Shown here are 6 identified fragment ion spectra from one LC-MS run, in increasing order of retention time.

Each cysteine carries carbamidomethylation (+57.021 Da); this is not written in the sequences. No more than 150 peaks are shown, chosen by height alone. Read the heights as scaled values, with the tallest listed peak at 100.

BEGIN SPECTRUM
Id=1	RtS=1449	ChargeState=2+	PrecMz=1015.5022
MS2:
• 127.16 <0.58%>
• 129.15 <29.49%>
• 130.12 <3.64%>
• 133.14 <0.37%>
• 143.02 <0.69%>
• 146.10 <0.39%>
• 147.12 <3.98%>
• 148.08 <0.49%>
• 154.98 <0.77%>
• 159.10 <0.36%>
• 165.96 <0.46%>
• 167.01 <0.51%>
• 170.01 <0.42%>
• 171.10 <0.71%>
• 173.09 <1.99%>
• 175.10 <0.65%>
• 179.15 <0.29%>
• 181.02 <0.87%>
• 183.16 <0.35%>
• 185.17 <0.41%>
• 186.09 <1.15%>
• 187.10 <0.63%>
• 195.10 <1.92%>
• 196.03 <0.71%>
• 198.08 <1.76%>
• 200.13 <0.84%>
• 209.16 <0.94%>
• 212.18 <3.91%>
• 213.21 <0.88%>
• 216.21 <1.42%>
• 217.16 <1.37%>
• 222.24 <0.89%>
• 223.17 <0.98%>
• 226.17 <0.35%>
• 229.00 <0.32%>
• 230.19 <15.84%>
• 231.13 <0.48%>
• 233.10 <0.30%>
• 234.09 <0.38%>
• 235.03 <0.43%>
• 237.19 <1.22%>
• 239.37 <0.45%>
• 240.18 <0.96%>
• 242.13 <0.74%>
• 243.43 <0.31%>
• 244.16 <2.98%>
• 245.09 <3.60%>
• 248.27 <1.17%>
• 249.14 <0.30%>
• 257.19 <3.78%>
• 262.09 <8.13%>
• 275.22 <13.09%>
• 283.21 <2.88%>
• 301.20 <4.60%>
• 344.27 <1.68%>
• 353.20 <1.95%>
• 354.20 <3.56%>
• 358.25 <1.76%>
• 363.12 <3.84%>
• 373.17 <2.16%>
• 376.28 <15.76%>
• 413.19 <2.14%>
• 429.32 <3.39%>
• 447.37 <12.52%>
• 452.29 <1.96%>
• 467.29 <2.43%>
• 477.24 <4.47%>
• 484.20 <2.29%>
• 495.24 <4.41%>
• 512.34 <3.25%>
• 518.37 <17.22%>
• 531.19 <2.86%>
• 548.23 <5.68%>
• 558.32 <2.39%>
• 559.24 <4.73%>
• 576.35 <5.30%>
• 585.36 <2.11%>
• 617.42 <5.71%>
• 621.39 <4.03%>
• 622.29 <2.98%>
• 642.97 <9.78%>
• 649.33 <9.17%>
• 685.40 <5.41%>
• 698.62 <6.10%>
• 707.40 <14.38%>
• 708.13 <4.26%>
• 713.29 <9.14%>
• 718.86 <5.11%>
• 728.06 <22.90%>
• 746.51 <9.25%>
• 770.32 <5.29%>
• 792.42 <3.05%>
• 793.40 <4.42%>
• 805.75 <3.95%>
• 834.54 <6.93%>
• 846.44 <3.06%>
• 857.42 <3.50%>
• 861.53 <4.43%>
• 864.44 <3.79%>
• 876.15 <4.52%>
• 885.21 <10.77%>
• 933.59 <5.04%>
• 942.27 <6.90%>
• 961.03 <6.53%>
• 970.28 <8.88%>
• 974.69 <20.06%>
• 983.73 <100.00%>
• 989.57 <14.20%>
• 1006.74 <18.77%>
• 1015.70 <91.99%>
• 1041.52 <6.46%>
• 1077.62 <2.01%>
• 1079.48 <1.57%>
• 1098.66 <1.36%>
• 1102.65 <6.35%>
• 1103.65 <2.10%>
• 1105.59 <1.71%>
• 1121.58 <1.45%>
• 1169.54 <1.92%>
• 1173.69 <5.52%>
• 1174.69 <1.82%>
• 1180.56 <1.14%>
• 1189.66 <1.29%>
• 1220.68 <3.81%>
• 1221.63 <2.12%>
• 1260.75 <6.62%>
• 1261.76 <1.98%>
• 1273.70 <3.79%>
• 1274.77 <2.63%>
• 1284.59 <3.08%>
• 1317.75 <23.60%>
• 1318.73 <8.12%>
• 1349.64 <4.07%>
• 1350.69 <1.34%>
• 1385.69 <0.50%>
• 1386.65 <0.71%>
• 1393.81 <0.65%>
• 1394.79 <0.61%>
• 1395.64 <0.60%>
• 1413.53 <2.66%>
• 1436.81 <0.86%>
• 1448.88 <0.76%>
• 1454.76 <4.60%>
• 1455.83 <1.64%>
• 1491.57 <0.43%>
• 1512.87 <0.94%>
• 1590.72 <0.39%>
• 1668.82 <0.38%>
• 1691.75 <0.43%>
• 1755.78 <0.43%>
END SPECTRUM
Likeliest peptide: M[+15.9949]NTGGVHGSALGADEVAATKK (0.99)
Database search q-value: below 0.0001; Observed mass: 2028.990 Da
Assigned peaks: 147.12 -> y1, 275.22 -> y2, 376.28 -> y3, 447.37 -> y4, 518.37 -> y5, 617.42 -> y6, 746.51 -> y7, 861.53 -> y8, 989.57 -> y10, 1102.65 -> y11, 1173.69 -> y12, 1260.75 -> y13, 1317.75 -> y14, 1454.76 -> y15, 728.06 -> y15^2, 834.54 -> y18^2, 885.21 -> y19^2, 262.09 -> b2, 363.12 -> b3, 477.24 -> b5, 576.35 -> b6, 713.29 -> b7, 770.32 -> b8, 857.42 -> b9, 1041.52 -> b11, 1284.59 -> b14, 642.97 -> b14^2, 1413.53 -> b15, 707.40 -> b15^2, 129.15 -> y1-18, 257.19 -> y2-18, 429.32 -> y4-18, 244.16 -> b2-18, 245.09 -> b2-17, 558.32 -> b6-18, 559.24 -> b6-17, 548.23 -> a6, 685.40 -> a7, 1006.74 -> p-18^2, 1103.65 -> y11 13C, 1174.69 -> y12 13C, 1261.76 -> y13 13C, 1318.73 -> y14 13C, 1455.83 -> y15 13C

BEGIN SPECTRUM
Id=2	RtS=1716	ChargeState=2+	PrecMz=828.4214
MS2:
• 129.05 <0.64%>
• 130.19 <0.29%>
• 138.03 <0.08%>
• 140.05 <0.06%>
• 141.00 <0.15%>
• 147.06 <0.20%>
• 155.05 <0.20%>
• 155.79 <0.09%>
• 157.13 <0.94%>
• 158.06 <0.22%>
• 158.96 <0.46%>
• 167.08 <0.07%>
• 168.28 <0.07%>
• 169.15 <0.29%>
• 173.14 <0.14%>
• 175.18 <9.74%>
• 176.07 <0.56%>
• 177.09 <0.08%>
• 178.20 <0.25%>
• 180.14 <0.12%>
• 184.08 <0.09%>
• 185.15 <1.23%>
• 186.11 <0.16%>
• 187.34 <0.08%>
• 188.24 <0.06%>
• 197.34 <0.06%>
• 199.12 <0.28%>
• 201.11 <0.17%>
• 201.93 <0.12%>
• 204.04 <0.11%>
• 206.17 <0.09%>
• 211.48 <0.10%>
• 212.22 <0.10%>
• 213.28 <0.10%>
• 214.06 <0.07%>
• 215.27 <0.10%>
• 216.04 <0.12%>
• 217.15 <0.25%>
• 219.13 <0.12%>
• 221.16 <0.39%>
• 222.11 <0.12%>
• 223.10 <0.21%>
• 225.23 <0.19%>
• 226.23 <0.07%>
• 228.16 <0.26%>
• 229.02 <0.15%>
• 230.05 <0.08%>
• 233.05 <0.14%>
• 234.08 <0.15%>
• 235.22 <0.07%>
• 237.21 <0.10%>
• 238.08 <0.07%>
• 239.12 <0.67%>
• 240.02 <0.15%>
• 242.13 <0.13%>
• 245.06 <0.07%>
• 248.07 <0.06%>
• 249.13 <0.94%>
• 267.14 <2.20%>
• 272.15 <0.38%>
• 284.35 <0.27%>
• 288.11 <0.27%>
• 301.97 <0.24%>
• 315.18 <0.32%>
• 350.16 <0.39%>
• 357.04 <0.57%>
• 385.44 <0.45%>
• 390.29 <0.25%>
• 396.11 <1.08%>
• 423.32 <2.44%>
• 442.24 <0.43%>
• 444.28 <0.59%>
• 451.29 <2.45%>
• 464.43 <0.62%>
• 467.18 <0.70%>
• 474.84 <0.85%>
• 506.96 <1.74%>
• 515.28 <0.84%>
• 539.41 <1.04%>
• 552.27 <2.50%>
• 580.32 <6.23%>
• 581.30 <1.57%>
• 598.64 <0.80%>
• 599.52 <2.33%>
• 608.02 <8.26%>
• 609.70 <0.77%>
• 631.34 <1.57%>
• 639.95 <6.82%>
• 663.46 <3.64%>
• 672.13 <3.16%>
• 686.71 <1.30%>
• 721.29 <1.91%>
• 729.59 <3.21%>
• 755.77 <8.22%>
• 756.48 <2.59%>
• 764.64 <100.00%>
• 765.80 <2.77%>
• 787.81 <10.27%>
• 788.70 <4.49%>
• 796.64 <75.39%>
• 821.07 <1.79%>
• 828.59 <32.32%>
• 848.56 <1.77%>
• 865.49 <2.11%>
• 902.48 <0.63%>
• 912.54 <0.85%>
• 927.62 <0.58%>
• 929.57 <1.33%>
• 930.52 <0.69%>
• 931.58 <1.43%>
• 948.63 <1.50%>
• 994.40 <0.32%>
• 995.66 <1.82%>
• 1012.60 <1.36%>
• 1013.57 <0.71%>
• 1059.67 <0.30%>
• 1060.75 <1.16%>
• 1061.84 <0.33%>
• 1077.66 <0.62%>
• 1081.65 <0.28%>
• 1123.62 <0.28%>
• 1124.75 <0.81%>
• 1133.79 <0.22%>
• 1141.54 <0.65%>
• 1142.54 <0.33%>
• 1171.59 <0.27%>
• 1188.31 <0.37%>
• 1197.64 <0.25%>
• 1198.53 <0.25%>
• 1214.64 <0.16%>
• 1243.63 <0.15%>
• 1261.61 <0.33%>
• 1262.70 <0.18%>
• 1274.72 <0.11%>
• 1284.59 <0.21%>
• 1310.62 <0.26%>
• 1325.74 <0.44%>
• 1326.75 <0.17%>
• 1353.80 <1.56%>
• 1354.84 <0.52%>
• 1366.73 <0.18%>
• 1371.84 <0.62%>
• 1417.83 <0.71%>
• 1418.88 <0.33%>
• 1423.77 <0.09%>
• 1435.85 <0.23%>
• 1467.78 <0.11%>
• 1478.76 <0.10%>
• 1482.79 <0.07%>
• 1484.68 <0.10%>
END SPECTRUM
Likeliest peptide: LAEHEM[+15.9949]PGLM[+15.9949]ALRR (0.90)
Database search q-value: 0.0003; Observed mass: 1654.828 Da
Assigned peaks: 175.18 -> y1, 672.13 -> y11^2, 451.29 -> b4, 580.32 -> b5, 423.32 -> a4, 552.27 -> a5, 581.30 -> b5 13C

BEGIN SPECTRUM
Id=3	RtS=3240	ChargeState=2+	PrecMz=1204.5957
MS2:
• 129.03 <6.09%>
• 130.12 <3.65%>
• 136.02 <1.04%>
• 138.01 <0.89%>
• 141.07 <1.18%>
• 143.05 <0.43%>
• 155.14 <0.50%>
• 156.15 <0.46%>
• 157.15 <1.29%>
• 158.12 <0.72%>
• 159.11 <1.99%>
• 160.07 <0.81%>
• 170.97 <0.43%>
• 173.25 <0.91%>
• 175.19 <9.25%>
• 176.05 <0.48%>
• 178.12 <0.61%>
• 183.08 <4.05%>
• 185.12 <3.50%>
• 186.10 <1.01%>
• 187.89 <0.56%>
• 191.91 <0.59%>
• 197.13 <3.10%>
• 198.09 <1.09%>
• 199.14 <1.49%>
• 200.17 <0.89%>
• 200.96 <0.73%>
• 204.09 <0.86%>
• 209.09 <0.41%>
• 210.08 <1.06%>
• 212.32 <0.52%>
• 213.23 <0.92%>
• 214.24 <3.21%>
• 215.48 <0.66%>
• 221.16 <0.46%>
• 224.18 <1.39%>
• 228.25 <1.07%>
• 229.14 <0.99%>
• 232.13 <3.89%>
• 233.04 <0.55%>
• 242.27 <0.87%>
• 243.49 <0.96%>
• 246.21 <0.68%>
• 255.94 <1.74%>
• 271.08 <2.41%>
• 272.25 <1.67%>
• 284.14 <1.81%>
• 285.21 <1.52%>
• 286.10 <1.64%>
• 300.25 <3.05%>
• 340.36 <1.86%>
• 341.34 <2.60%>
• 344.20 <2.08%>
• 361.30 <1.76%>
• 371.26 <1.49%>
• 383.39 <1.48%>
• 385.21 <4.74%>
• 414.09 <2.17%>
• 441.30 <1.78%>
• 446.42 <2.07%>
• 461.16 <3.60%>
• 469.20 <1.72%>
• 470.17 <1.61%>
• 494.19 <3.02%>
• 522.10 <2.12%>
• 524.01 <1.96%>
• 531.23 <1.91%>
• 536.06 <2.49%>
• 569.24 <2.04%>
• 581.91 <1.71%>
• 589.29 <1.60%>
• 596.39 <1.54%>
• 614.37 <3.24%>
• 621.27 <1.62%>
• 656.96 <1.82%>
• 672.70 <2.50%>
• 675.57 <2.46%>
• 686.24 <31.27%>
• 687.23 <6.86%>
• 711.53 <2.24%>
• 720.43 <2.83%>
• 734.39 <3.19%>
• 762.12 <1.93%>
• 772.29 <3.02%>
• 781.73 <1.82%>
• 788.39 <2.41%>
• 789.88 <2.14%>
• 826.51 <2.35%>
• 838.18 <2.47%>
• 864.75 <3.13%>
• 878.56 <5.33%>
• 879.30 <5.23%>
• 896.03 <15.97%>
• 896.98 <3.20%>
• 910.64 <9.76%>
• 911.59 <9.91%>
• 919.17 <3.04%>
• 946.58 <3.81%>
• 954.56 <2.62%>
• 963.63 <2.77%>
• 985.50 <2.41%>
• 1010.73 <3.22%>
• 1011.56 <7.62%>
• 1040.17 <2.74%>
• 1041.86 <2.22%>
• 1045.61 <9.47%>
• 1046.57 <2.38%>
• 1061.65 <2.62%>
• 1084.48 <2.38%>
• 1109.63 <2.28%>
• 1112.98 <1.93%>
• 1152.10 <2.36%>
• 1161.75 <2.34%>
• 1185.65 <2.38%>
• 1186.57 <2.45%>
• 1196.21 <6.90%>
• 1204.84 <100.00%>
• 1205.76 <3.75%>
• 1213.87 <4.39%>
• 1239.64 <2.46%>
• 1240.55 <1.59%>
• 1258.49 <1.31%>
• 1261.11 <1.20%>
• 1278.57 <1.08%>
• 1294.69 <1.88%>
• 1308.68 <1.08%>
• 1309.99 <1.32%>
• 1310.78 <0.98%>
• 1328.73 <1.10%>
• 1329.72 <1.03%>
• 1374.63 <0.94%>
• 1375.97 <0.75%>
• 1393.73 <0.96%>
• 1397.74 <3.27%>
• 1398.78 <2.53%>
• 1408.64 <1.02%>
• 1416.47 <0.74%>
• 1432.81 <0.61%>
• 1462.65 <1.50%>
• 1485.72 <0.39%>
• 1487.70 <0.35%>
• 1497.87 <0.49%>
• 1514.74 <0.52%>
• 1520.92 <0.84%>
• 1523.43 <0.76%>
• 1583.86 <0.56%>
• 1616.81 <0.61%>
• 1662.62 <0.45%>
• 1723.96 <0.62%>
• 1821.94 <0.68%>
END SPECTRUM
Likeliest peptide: IRDGEDPLDASGVHPESYPVVR (0.90)
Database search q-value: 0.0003; Observed mass: 2407.177 Da
Assigned peaks: 175.19 -> y1, 720.43 -> y6, 946.58 -> y8, 1239.64 -> y11, 1397.74 -> y13, 385.21 -> b3, 686.24 -> b6, 1011.56 -> b9, 1462.65 -> b14, 157.15 -> y1-18, 910.64 -> y17-18^2, 878.56 -> b8-18, 879.30 -> b8-17, 242.27 -> a2, 136.02 -> imm Y, 687.23 -> b6 13C, 1240.55 -> y11 13C, 1398.78 -> y13 13C

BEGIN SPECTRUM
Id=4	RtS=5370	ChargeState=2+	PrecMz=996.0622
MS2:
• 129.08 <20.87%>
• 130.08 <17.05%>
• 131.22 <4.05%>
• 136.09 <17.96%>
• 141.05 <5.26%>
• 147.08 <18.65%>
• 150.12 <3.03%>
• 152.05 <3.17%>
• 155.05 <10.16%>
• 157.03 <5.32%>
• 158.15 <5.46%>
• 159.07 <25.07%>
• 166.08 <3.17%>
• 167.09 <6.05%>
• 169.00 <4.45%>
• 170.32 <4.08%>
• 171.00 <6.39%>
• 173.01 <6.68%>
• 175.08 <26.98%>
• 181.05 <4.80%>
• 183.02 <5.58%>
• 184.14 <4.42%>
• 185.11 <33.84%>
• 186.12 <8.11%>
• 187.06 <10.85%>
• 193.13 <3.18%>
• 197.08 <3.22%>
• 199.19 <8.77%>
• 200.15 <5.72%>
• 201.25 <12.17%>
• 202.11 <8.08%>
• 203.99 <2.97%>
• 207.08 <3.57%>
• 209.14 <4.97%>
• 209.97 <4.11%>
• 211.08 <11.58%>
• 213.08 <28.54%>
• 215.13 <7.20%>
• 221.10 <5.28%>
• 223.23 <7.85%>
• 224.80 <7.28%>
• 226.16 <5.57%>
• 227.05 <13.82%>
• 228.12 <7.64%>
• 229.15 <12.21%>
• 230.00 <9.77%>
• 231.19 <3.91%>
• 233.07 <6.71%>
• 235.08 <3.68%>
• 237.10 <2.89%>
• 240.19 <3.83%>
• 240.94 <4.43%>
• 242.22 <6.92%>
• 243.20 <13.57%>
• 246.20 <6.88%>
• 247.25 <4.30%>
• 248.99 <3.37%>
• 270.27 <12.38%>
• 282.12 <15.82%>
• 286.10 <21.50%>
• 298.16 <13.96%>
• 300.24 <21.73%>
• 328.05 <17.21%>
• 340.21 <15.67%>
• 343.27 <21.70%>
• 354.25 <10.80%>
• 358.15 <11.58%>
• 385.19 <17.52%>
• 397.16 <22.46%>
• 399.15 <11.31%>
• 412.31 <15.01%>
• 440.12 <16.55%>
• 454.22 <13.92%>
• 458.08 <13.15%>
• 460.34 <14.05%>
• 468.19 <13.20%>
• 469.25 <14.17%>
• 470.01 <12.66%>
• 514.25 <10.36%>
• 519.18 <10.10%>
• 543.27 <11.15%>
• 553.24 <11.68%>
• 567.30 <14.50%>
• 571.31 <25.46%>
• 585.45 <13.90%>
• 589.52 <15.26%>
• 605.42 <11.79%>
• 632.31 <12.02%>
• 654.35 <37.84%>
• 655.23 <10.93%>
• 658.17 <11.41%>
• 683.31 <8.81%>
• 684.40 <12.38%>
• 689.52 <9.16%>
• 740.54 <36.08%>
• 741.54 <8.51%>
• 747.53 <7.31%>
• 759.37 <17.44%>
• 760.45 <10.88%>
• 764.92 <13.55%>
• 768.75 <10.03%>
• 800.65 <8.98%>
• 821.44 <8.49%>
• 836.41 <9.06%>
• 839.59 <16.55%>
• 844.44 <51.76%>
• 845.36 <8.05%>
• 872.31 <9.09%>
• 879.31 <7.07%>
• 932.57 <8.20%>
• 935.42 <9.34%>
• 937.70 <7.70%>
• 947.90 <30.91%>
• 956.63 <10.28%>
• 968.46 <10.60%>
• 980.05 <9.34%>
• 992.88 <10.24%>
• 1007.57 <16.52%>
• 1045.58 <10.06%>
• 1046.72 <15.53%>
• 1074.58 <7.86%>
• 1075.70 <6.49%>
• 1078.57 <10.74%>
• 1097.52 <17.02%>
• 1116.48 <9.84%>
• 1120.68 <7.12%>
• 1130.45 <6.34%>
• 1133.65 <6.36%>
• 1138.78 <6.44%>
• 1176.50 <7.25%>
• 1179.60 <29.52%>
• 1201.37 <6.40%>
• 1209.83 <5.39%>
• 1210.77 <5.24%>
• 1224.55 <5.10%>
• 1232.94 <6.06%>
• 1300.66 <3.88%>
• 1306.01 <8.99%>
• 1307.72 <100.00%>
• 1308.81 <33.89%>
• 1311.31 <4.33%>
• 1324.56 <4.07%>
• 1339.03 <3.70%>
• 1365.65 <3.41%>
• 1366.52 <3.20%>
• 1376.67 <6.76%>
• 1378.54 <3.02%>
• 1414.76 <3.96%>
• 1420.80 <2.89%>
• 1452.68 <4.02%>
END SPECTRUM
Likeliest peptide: GDLGVELPLEEVPLVQKR (0.98)
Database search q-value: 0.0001; Observed mass: 1990.110 Da
Assigned peaks: 175.08 -> y1, 740.54 -> y6, 839.59 -> y7, 968.46 -> y8, 1097.52 -> y9, 1307.72 -> y11, 654.35 -> y11^2, 1420.80 -> y12, 173.01 -> b2, 286.10 -> b3, 343.27 -> b4, 571.31 -> b6, 684.40 -> b7, 157.03 -> y1-18, 158.15 -> y1-17, 844.44 -> y15-18^2, 155.05 -> b2-18, 553.24 -> b6-18, 543.27 -> a6, 741.54 -> y6 13C, 1308.81 -> y11 13C

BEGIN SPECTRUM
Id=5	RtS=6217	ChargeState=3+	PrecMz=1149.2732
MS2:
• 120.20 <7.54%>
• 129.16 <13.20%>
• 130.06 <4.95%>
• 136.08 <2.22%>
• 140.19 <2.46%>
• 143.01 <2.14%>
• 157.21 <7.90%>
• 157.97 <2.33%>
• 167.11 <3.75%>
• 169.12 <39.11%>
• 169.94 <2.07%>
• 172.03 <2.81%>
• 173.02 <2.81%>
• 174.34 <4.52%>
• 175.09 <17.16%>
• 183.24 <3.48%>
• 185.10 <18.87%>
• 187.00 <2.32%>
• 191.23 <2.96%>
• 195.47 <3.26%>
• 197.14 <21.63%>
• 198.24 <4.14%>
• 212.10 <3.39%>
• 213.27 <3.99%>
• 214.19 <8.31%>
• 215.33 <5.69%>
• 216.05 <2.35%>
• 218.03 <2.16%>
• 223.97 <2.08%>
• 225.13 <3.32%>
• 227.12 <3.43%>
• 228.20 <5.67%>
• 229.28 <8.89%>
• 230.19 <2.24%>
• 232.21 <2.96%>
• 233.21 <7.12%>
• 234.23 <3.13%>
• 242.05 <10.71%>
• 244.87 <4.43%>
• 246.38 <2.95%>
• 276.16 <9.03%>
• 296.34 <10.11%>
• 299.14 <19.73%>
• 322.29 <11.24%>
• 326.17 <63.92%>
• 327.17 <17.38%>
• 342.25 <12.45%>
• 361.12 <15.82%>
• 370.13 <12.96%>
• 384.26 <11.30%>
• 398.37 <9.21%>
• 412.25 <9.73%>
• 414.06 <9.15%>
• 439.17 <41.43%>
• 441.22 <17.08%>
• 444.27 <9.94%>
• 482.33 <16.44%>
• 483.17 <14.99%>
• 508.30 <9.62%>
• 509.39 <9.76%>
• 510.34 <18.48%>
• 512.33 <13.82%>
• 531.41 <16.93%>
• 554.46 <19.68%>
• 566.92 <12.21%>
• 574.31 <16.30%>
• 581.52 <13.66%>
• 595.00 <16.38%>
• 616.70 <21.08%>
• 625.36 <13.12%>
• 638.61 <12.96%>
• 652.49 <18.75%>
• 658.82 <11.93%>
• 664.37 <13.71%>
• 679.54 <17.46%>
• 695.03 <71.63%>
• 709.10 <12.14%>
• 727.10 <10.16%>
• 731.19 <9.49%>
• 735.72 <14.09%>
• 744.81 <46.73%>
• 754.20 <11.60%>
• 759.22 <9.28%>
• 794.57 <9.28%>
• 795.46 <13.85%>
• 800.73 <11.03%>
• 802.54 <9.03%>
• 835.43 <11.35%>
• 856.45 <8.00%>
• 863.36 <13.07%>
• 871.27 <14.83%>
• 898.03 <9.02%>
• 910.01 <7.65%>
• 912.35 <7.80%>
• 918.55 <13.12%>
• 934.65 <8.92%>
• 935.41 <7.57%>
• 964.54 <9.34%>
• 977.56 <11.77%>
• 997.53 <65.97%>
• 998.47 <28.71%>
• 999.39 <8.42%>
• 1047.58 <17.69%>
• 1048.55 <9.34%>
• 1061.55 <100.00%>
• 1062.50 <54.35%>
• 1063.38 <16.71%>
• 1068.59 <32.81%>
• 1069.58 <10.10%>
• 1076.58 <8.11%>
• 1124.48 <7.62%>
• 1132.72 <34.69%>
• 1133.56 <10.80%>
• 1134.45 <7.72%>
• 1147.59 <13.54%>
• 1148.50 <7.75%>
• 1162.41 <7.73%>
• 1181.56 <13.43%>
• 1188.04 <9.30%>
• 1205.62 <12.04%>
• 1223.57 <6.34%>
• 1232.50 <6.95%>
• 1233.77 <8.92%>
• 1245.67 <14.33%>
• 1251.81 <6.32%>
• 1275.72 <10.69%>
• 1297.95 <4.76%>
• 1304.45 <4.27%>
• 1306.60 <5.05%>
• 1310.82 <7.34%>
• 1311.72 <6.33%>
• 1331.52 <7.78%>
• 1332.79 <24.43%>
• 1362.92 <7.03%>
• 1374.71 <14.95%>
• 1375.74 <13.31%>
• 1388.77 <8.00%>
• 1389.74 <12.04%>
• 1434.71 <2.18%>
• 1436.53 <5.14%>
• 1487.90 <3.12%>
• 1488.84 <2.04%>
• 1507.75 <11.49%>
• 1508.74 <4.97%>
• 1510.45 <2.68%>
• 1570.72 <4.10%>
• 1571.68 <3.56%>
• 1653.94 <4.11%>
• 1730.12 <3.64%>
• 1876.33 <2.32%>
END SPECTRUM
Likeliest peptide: IAGGLAAAGIGHGDAVGVLAGFPVEIAPTAQGVWM[+15.9949]R (0.99)
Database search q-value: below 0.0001; Observed mass: 3444.798 Da
Assigned peaks: 175.09 -> y1, 322.29 -> y2, 508.30 -> y3, 664.37 -> y5, 863.36 -> y7, 964.54 -> y8, 1061.55 -> y9, 531.41 -> y9^2, 1132.72 -> y10, 566.92 -> y10^2, 1245.67 -> y11, 1374.71 -> y12, 1570.72 -> y14, 1068.59 -> y33^3, 185.10 -> b2, 242.05 -> b3, 299.14 -> b4, 412.25 -> b5, 554.46 -> b7, 625.36 -> b8, 795.46 -> b10, 581.52 -> b14^2, 1388.77 -> b17, 695.03 -> b17^2, 1487.90 -> b18, 744.81 -> b18^2, 167.11 -> b2-18, 1653.94 -> b20-18, 214.19 -> a3, 384.26 -> a5, 120.20 -> imm F, 1062.50 -> y9 13C, 1133.56 -> y10 13C, 1375.74 -> y12 13C, 1488.84 -> b18 13C, 1571.68 -> y14 13C

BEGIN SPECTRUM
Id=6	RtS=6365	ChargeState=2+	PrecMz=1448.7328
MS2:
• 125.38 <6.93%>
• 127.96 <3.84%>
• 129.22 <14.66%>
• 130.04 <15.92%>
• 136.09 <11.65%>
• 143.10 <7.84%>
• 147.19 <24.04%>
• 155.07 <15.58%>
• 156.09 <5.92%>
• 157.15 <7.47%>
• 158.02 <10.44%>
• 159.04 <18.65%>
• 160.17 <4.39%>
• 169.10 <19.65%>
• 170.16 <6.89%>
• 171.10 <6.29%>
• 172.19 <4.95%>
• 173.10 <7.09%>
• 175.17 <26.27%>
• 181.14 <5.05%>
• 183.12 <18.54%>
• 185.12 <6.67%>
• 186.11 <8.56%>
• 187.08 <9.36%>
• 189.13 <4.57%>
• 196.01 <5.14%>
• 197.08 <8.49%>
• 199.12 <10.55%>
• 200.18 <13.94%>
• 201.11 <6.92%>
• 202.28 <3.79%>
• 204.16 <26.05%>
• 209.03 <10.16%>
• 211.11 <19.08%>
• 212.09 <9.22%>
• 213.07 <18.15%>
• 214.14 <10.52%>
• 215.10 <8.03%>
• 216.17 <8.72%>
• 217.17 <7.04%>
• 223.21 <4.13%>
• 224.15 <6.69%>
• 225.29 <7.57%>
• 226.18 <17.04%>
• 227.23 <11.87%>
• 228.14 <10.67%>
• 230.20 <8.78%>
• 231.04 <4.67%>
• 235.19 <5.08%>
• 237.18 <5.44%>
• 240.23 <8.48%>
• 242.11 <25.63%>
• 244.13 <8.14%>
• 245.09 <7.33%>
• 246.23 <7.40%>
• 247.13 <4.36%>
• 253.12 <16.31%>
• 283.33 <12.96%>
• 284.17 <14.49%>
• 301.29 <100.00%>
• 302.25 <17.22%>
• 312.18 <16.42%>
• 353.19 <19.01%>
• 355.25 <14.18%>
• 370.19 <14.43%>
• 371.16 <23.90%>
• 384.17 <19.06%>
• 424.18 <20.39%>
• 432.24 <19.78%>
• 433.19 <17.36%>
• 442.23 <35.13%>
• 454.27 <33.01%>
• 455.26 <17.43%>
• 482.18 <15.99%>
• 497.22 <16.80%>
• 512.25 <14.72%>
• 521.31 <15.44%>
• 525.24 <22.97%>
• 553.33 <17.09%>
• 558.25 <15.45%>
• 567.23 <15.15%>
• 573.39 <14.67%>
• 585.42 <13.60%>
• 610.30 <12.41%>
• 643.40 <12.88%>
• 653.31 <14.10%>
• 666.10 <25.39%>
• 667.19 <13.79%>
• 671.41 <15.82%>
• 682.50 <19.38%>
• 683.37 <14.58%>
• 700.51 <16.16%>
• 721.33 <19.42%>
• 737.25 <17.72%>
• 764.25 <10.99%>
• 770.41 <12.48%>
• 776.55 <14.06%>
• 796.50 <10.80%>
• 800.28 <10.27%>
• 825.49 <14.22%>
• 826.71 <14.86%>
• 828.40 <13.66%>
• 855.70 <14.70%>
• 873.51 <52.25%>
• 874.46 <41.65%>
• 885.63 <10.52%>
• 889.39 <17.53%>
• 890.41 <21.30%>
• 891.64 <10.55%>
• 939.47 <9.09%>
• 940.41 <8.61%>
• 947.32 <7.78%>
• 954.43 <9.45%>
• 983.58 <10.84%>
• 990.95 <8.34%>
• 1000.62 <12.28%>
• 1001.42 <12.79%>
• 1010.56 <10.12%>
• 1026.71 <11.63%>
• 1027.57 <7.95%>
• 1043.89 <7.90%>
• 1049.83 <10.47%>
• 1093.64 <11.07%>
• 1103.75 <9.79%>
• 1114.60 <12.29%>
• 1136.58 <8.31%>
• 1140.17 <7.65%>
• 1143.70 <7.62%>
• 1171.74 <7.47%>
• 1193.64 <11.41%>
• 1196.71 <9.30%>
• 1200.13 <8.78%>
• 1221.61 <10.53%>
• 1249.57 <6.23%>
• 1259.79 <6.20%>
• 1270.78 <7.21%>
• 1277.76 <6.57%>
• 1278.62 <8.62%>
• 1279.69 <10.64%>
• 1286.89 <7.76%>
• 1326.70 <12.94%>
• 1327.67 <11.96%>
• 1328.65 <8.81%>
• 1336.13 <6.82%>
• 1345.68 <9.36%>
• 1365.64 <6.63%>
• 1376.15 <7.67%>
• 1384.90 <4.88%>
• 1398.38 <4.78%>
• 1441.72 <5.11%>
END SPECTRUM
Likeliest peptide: WM[+15.9949]GSGPLTGLAEIQLPDLQPGSSIMPGK (0.90)
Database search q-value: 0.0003; Observed mass: 2895.451 Da
Assigned peaks: 147.19 -> y1, 204.16 -> y2, 301.29 -> y3, 432.24 -> y4, 776.55 -> y8, 873.51 -> y9, 1001.42 -> y10, 1114.60 -> y11, 1326.70 -> y13, 284.17 -> y3-17, 983.58 -> y10-18, 828.40 -> b8-18, 1327.67 -> y13 13C

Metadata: The biological source of the sample is Mycolicibacterium smegmatis. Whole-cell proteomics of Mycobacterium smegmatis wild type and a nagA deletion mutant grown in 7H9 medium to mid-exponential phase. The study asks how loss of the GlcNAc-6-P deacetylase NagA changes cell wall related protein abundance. Sample details: material: whole cells; medium: Middlebrook 7H9; time: mid-exponential phase (OD600 0.8); genotype: nagA deletion mutant. Protein digestion was performed with trypsin. Spectrometer: Orbitrap Fusion. Fragments were measured at unit resolution, so match them within 0.5 m/z.